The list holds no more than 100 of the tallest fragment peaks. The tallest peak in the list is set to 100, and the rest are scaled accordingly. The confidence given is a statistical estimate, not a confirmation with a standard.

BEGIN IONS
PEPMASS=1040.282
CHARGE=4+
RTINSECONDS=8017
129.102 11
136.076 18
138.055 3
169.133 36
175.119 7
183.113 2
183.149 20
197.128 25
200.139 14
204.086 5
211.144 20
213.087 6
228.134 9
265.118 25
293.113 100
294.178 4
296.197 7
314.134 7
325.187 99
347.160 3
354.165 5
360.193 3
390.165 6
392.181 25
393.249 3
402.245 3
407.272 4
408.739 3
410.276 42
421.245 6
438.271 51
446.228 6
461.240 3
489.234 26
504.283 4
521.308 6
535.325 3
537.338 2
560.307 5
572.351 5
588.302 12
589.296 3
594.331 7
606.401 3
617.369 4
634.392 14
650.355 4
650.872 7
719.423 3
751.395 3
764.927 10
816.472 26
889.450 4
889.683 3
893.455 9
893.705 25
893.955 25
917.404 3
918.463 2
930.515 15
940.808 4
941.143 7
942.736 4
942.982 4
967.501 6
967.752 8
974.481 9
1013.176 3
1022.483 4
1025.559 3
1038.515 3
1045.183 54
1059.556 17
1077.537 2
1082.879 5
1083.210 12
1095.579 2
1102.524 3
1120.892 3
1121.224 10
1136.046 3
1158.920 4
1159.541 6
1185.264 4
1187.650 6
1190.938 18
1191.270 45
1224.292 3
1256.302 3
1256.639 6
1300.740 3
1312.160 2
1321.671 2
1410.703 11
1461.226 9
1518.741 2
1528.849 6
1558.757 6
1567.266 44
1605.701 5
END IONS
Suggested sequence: YEVPVPLNIPDTPTSSEENRLYDVEIKENPFGIQVR [99%]
Mods: none
Intensity explained: 76%
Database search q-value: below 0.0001
Protein match: Sucrase-isomaltase, intestinal (Sis, F8VQM5)
Ions assigned:
ion	m/z
imm. Y	136.076
int. VP-28	169.133
y1	175.119
int. PL-28	183.149
int. VP	197.128
int. LN-28	200.139
int. PL	211.144
int. PD	213.087
int. LN	228.134
a2	265.118
b2	293.113
int. PVP	294.178
int. VPV	296.197
int. PDT	314.134
int. PLN	325.187
b3	392.181
int. VPVP	393.249
y3	402.245
y7^2+	408.739
int. PLNI	438.271
a4	461.240
b4	489.234
int. PVPLN	521.308
int. PLNIP	535.325
a5	560.307
y5	572.351
b5	588.302
y10^2+	594.331
int. PVPLNI	634.392
y11^2+	650.872
y6	719.423
y13^2+	764.927
y7	816.472
y8	930.515
y24^3+	940.808
y24^3+ isotope	941.143
b9	1025.559
y27^3+	1045.183
y9	1059.556
y28^3+	1082.879
y28^3+ isotope	1083.210
y18^2+	1095.579
y29^3+	1120.892
y10	1187.650
y31^3+	1190.938
y31^3+ isotope	1191.270
y33^3+	1256.302
y33^3+ isotope	1256.639
y11	1300.740
b12-17	1321.671
y24^2+	1410.703
y25^2+	1461.226
y26^2+	1518.741
y13	1528.849
y27-17^2+	1558.757
y27^2+	1567.266

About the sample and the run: Source organism: Mus musculus. The peptides result from digestion with trypsin.